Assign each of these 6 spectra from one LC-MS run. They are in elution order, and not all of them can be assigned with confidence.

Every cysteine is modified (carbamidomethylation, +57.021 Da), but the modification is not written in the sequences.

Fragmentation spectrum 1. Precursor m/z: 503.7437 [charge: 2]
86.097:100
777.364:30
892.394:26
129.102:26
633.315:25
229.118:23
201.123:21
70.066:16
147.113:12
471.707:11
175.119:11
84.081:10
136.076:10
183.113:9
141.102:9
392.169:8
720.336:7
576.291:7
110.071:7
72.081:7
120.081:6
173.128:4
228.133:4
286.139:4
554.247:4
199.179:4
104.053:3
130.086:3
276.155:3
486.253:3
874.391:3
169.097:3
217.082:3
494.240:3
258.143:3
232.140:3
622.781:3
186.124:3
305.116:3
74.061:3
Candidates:
  IDGSGALCGR as its M+1 isotope | 99%
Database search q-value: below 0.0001 | Organism: Psylliodes chrysocephalus | Observed mass: 1005.473 Da (M+1 peak) | Residues whose order the peaks leave open: A6-L7
Fragment annotation: {"86.10": "imm. L/I", "175.12": "y1", "201.12": "a2", "229.12": "b2", "232.14": "y2", "258.14": "a3", "286.14": "b3", "392.17": "y3", "494.24": "parent-H2O²⁺", "576.29": "y5", "633.32": "y6", "720.34": "y7", "777.36": "y8", "874.39": "y9-H2O", "892.39": "y9"}

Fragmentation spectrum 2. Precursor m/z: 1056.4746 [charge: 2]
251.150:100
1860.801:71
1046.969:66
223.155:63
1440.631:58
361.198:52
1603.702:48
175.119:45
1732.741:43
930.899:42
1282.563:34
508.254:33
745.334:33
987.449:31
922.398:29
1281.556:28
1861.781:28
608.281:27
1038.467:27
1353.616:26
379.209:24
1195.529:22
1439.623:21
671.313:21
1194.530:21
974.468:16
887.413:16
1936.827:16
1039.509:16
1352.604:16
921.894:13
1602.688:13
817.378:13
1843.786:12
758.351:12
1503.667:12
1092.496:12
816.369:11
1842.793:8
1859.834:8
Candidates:
  HLQEYSASGSYAAHGNFDR as its M+2 isotope | 99%
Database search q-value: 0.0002 | Organism: Psylliodes chrysocephalus | Observed mass: 2110.935 Da (M+2 peak) | Residues whose order the peaks leave open: H1-L2, G9-Y11, G15-D18
Fragment annotation: {"175.12": "y1", "223.16": "a2", "251.15": "b2", "361.20": "b3-H2O", "379.21": "b3", "508.25": "b4", "608.28": "y5", "671.31": "b5", "745.33": "y6", "758.35": "b6", "816.37": "y7", "817.38": "y7 iso1", "887.41": "y8", "921.89": "y17-NH3²⁺", "922.40": "y17-NH3²⁺ iso1", "1046.97": "parent-NH3²⁺", "1194.53": "y11", "1195.53": "y11 iso1", "1281.56": "y12", "1282.56": "y12 iso1", "1352.60": "y13", "1353.62": "y13 iso1", "1439.62": "y14", "1440.63": "y14 iso1", "1602.69": "y15", "1603.70": "y15 iso1", "1842.79": "y17-NH3", "1843.79": "y17-NH3 iso1"}

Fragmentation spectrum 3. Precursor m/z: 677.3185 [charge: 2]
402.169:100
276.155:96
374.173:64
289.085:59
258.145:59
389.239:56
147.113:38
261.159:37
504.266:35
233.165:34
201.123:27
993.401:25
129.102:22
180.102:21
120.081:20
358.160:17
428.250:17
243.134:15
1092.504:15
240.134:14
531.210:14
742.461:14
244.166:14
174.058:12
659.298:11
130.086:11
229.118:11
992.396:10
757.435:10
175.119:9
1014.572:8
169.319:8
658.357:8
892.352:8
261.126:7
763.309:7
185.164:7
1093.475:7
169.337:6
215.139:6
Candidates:
  FLVTEDAGDCPK as its M+2 isotope | 70%
Observed mass: 1352.622 Da (M+2 peak)
Fragment annotation: {"120.08": "imm. F", "129.10": "y1-H2O", "130.09": "y1-NH3", "147.11": "y1", "233.17": "a2", "244.17": "y2", "261.16": "b2", "992.40": "y9", "993.40": "y9 iso1"}

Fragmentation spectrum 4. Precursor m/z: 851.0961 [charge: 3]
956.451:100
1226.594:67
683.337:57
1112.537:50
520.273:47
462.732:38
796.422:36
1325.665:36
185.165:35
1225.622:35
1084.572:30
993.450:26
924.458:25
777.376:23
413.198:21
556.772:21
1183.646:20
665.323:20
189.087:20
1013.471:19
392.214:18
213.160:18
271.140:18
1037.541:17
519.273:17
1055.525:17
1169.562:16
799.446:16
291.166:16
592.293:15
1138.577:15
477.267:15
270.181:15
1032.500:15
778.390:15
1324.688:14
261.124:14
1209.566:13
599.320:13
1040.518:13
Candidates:
  TSPFESHLNVIVGNVCLYGATSGK as its M+1 isotope | 99%
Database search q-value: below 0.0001 | Organism: Psylliodes chrysocephalus | Observed mass: 2550.266 Da (M+1 peak) | Residues whose order the peaks leave open: T1-S2, P3-N9, G19-A20, S22-K24
Fragment annotation: {"185.17": "internal-VI-CO", "189.09": "b2", "213.16": "internal-VI", "270.18": "internal-IVG", "271.14": "internal-VGN", "291.17": "y3", "392.21": "y4", "520.27": "y6", "556.77": "b10²⁺", "665.32": "y7-H2O", "683.34": "y7", "796.42": "y8", "956.45": "y9", "1013.47": "b9", "1055.53": "y10", "1112.54": "b10", "1169.56": "y11", "1209.57": "y12-NH3", "1225.62": "b11", "1226.59": "y12", "1324.69": "b12", "1325.67": "y13"}

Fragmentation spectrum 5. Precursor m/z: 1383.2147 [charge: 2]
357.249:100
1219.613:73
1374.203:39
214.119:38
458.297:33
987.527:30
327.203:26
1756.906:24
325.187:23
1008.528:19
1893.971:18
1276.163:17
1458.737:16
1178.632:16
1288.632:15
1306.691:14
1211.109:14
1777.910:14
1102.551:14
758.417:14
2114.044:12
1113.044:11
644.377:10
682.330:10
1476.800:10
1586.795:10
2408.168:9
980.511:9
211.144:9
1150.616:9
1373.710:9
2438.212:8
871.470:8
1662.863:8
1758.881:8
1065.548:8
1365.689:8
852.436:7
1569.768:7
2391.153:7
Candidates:
  NVLPVQGYHGIQGLWDTQNWTPLK as its M+1 isotope | 99%
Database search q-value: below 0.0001 | Organism: Psylliodes chrysocephalus | Observed mass: 2764.415 Da (M+1 peak) | Residues whose order the peaks leave open: N1-V2, P4-Q6, G7-Y8, G13-L14, T17-Q18, P22-K24
Fragment annotation: {"211.14": "internal-LP", "214.12": "b2", "325.19": "internal-PVQ", "327.20": "b3", "357.25": "y3", "458.30": "y4", "644.38": "y5", "682.33": "internal-PVQGYH", "758.42": "y6", "871.47": "b8", "987.53": "y8", "1008.53": "b9", "1065.55": "b10", "1102.55": "y9", "1113.04": "y19-NH3²⁺", "1178.63": "b11", "1211.11": "y21-NH3²⁺", "1219.61": "y21²⁺", "1276.16": "y22²⁺", "1288.63": "y10", "1306.69": "b12", "1373.71": "parent-H2O²⁺", "1374.20": "parent-NH3²⁺", "1458.74": "y12", "1476.80": "b14", "1569.77": "y13-NH3", "1586.80": "y13", "1662.86": "b15", "1756.91": "y15", "1777.91": "b16", "1893.97": "y16", "2114.04": "y18", "2391.15": "b21-NH3", "2408.17": "b21", "2438.21": "y21"}

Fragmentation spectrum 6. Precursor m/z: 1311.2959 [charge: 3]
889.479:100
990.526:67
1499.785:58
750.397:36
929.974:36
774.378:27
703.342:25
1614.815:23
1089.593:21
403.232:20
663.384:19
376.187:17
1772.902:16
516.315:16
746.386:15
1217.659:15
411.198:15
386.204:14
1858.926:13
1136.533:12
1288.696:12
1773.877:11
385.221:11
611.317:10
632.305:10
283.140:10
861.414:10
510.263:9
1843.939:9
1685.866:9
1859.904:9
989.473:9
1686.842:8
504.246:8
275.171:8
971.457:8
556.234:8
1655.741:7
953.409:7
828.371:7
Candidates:
  DFIQQAASQFEENFATFLASADPNAQVTPEFIQQK as its M+1 isotope | 95%
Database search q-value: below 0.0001 | Organism: Psylliodes chrysocephalus | Observed mass: 3930.866 Da (M+1 peak) | Residues whose order the peaks leave open: D1-I3, E11-F14, A15-L18, P23-N24, P29-E30, Q34-K35
Fragment annotation: {"275.17": "y2", "283.14": "internal-PNA", "376.19": "b3", "385.22": "y3-H2O", "386.20": "y3-NH3", "403.23": "y3", "411.20": "internal-PNAQ", "504.25": "b4", "516.32": "y4", "611.32": "internal-PNAQVT", "632.31": "b5", "663.38": "y5", "703.34": "b6", "746.39": "a7", "750.40": "y13²⁺", "774.38": "b7", "861.41": "b8", "889.48": "y7", "971.46": "b9-H2O", "989.47": "b9", "990.53": "y8", "1089.59": "y9", "1136.53": "b10", "1217.66": "y10", "1288.70": "y11", "1499.79": "y13", "1614.82": "y14", "1655.74": "b14", "1685.87": "y15", "1772.90": "y16", "1843.94": "y17"}

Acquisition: Sample source (organism): Psylliodes chrysocephalus. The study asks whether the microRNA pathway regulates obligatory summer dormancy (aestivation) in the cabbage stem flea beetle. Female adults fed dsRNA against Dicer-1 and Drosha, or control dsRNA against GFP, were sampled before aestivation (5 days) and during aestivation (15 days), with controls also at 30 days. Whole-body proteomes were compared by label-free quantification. Digestion: trypsin. Run on Q Exactive, fragmented with HCD.